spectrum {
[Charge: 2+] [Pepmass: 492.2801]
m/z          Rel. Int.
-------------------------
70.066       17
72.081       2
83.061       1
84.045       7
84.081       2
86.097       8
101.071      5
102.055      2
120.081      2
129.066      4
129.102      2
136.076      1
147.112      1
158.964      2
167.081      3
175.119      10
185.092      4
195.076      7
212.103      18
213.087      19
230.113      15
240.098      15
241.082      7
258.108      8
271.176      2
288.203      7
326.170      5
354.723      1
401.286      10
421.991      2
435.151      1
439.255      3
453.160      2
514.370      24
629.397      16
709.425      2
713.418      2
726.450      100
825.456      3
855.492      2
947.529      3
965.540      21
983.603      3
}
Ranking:
  QEPDLIIR, probability 0.99
Precursor mass error: +0.9 ppm
Intensity explained: 78%
Peaks accounted for: P immonium at 70.066, E-18 immonium at 84.045, L/I immonium at 86.097, a1 at 101.071, E immonium at 102.055, y1 at 175.119, int. PD-28 at 185.092, int. PD at 213.087, a2 at 230.113, b2-18 at 240.098, b2-17 at 241.082, b2 at 258.108, y2-17 at 271.176, y2 at 288.203, int. PDL at 326.170, y6-18^2 at 354.723, y3 at 401.286, int. PDLI at 439.255, b4-17 at 453.160, y4 at 514.370, y5 at 629.397, y6-17 at 709.425, y6 at 726.450, y7 at 855.492

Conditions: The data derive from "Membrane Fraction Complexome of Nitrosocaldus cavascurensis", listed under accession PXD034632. Sample: Candidatus Nitrosocaldus cavascurensis. Sample conditions: material: cell membrane fraction; medium: freshwater medium with 1 mM ammonium chloride and 1 mM pyruvate; setting: bioreactor batch culture at 68 °C, pH 7.0; extract: n-dodecyl-beta-D-maltoside solubilized membrane proteins, blue-native PAGE gel bands. Cleavage enzyme: trypsin. Analysis was carried out on Q Exactive HF. These are deconvoluted peaks, so an ion of higher charge, the precursor included, can appear at its 1+ m/z.